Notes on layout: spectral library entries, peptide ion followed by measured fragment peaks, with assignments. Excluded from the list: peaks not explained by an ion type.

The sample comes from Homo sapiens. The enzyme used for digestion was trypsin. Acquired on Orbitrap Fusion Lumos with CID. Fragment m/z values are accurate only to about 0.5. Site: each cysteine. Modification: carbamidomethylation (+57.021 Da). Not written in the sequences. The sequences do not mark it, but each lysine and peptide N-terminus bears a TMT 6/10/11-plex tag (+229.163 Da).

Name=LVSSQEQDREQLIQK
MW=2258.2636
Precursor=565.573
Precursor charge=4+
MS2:
252.79 / 35 "y2^2"
376.36 / 149 "y1"
377.34 / 13 "y1 iso1"
487.38 / 33 "y2-NH3"
504.44 / 625 "y2"
505.45 / 69 "y2 iso1"
617.50 / 49 "y3"
694.09 / 26 "y9^2"
758.59 / 21 "y10^2"
765.64 / 377 "b11^2"
822.19 / 1000 "b12^2"
878.70 / 133 "b13^2"
Estimated confidence: confident, 99%

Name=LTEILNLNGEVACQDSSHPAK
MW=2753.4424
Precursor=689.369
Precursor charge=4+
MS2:
376.27 / 207 "y1"
513.90 / 255 "b7^2 or y12-H2O^3"
544.42 / 44 "y3"
573.37 / 170 "b3"
599.45 / 145 "b9^2"
629.97 / 316 "y9^2"
663.90 / 110 "b10^2"
665.48 / 1000 "y10^2"
713.61 / 137 "b11^2"
715.00 / 596 "y11^2"
749.04 / 100 "b12^2"
779.54 / 145 "y12^2"
799.53 / 159 "b5"
800.41 / 47 "b5 iso1"
808.06 / 359 "y13^2"
865.01 / 310 "y14^2"
913.56 / 225 "b6"
914.57 / 59 "b6 iso1"
921.52 / 41 "y15^2"
1026.63 / 70 "b7"
1027.62 / 33 "b7 iso1"
Estimated confidence: confident, 99%